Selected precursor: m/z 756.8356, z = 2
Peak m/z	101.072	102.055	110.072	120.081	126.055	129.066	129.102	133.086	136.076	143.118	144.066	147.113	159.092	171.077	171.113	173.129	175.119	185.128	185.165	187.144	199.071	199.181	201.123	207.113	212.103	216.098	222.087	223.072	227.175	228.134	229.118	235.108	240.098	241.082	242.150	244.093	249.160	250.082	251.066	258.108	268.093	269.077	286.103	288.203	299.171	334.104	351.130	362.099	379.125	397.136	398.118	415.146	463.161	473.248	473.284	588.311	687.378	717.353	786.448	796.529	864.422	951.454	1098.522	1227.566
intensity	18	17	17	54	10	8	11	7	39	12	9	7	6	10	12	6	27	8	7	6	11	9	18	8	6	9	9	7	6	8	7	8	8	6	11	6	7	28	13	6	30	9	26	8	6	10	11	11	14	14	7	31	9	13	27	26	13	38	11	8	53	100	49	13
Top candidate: (ac)-ENEFSFEDNAIR (99%)
Precursor error: +2.5 ppm; Bond coverage: 9 of 11; Observed mass: 1511.657 Da; Order not shown by the fragments: E1-N2, N9-A10
Identified fragments:
y1 175.12
y2 288.20
y4 473.28
y5 588.31
y6 717.35
y7 864.42
y8 951.45
y9 1098.52
y10 1227.57
b2 286.10
b3 415.15
b2-H2O 268.09
b2-NH3 269.08
b3-H2O 397.14
b3-NH3 398.12
a1 144.07
a2 258.11
int AI 185.13
int FS-CO 207.11
int NE-CO 216.10
int FS 235.11
int NE 244.09
int NAI 299.17
imm E 102.06
imm F 120.08

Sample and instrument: The sample was prepared from Homo sapiens. Experimental condition: strain: SH-SY5Y; material: cells; genotype: tetracycline-inducible TrkA expression, induced; treatment: NGF, unstimulated control (SILAC mix); method: Q Exactive, triple SILAC labelling; extract: whole proteome, fractionated; silac time points: 0, 24, 48 h; fraction: F1. Digestion: trypsin. Precursor fragmentation: HCD.